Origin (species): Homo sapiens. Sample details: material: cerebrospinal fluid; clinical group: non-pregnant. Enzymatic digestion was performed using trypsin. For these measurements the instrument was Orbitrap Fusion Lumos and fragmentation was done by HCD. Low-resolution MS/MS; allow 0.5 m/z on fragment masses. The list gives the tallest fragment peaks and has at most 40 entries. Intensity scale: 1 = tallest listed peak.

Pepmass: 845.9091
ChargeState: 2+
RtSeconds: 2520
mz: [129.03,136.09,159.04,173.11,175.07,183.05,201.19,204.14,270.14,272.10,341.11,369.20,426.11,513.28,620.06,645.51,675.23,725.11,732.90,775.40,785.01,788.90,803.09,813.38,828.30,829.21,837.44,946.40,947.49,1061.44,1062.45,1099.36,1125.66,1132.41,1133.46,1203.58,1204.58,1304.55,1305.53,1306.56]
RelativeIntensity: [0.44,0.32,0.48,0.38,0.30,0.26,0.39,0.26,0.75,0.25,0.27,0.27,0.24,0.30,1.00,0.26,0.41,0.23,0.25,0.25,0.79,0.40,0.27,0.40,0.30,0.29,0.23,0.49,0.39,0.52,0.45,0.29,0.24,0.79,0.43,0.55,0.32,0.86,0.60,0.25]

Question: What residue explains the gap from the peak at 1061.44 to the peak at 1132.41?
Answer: The distance between the peaks is 70.97, which fits the residue mass of alanine (A), 71.04.

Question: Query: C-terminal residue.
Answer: Arginine, i.e. R.

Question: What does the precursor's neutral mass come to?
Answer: 1689.804 Da, calculated as (m/z − 1.00728) × 2.

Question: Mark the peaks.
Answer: 175.07: y1 +R, 675.23: y5, 946.40: y8 +TAV, 1061.44: y9 +D, 1132.41: y10 +A, 1203.58: y11 +A, 1304.55: y12 +T, 201.19: b2 +LS, 183.05: b2-18, 270.14: b3-18, 369.20: b4-18, 173.11: a2, 828.30: y7-17 or b9-18, 136.09: immonium Y, 1133.46: y10 M+1, 1204.58: y11 M+1, 1305.53: y12 M+1

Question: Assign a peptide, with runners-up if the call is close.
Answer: LSSVTAADTAVYYCAR
Assignment confidence: 0.99

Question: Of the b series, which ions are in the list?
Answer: b2.